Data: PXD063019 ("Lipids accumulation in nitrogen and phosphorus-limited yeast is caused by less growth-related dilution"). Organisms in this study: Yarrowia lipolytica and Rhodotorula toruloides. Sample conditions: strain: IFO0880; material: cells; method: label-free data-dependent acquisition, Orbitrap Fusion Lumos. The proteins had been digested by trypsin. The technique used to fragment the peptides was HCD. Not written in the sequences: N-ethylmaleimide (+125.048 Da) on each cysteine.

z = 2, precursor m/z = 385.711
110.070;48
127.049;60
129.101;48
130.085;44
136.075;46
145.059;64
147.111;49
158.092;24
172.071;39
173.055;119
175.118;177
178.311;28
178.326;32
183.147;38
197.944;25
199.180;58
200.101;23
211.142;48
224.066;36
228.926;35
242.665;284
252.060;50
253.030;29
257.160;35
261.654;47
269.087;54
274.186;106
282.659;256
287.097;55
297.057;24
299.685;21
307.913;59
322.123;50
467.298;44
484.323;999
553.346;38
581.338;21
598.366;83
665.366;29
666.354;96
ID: DGNPLVR 90%
Monoisotopic mass: 769.4083 Da
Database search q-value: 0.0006
Residues whose order the peaks leave open: D1-G2, P4-L5
Assigned peaks: [(175.118, "y1"), (274.186, "y2"), (484.323, "y4"), (242.665, "y4++"), (598.366, "y5"), (299.685, "y5++"), (173.055, "b2"), (287.097, "b3"), (158.092, "y1-NH3"), (257.160, "y2-NH3"), (467.298, "y4-NH3"), (581.338, "y5-NH3"), (269.087, "b3-H2O"), (145.059, "a2"), (172.071, "int. GN"), (183.147, "int. PL-CO"), (211.142, "int. PL")]